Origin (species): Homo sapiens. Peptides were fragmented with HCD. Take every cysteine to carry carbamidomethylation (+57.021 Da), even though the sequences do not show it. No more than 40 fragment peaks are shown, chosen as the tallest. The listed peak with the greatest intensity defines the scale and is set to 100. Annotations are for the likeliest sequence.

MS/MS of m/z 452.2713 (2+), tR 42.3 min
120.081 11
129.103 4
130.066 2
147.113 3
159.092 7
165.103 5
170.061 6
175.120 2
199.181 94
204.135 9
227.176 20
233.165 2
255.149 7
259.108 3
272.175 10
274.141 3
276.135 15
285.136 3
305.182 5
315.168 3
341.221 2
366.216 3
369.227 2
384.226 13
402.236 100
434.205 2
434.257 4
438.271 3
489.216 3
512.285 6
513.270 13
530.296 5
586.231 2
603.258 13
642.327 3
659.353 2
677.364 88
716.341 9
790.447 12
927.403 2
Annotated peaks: y1 at 147.113; y2 at 204.135; y3 at 305.182; y4 at 402.236; y5 at 530.296; y6 at 677.364; y7 at 790.447; b2 at 227.176; y1-18 at 129.103; y4-18 at 384.226; y5-18 at 512.285; y5-17 at 513.270; y6-18 at 659.353; a2 at 199.181; int(FQ) at 276.135; immonium F at 120.081
Possible peptides: {"LIFQPTGK": "99%"}
Formula: C43H70N10O11; Theoretical neutral mass: 902.5226 Da; Precursor mass error: +6.1 ppm; Cleavages seen: 7 of 7; Protein's organism: Homo sapiens; Residues whose order the peaks leave open: none